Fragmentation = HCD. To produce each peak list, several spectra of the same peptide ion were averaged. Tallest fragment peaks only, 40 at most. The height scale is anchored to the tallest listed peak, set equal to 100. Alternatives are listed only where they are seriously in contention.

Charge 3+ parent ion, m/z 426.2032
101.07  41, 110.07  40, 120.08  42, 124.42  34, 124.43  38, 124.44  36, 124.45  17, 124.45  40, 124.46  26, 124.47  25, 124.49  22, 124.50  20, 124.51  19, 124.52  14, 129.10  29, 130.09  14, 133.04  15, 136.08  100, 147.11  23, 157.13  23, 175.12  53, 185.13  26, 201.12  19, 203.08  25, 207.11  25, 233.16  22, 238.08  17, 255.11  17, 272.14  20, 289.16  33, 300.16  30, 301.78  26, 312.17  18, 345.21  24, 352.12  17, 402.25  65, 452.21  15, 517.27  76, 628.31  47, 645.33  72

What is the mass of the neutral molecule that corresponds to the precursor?
Result 1275.588 Da; calc: (m/z − 1.00728) × 3.

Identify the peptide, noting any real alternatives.
LADC[Carbamidomethyl]TAQDLNR
Confidence: secure, 99%
Alternative assignments: n/a

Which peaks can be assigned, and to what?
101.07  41 Imm-Q, 110.07  40 unassigned, 120.08  42 unassigned, 124.42  34 unassigned, 124.43  38 unassigned, 124.44  36 unassigned, 124.45  17 unassigned, 124.45  40 unassigned, 124.46  26 unassigned, 124.47  25 unassigned, 124.49  22 unassigned, 124.50  20 unassigned, 124.51  19 unassigned, 124.52  14 unassigned, 129.10  29 unassigned, 130.09  14 unassigned, 133.04  15 Imm-C(cam), 136.08  100 unassigned, 147.11  23 unassigned, 157.13  23 a2, 175.12  53 y1, 185.13  26 b2, 201.12  19 unassigned, 203.08  25 unassigned, 207.11  25 unassigned, 233.16  22 unassigned, 238.08  17 unassigned, 255.11  17 unassigned, 272.14  20 y2-17, 289.16  33 y2, 300.16  30 b3, 301.78  26 unassigned, 312.17  18 unassigned, 345.21  24 unassigned, 352.12  17 unassigned, 402.25  65 y3, 452.21  15 unassigned, 517.27  76 y4, 628.31  47 y5-17, 645.33  72 y5